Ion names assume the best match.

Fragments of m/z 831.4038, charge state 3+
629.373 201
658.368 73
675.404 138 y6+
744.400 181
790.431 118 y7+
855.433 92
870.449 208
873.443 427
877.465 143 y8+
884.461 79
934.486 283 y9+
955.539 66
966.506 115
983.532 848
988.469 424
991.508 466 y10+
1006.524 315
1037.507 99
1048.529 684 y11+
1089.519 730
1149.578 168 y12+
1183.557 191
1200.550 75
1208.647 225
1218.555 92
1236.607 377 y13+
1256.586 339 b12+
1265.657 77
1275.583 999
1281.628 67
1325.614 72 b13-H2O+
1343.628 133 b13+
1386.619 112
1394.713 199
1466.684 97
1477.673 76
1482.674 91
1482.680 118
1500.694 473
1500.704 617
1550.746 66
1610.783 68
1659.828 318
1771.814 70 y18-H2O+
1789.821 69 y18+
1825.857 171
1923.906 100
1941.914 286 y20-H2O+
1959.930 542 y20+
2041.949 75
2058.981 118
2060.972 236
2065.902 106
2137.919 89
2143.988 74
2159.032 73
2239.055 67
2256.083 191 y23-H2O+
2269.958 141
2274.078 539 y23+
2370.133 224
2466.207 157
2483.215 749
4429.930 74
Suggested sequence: AFSNLGIEGHTESTGGGSDTNILSK, 99%
PTMs: none
Molecular formula: C104H166N30O41
Precursor error: +2.8 ppm
Bond coverage: 11 of 24
From protein: Peptidase T, M20B family (CD630_35210, Q181C0)

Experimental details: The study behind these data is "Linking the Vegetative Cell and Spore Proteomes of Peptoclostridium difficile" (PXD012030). Sample organism: Clostridioides difficile 630. Sample conditions: strain: 630; method: 15N metabolic labelling; ZIC-HILIC fractionation; nanoLC FT-ICR MS/MS. The peptides come from proteins digested with trypsin.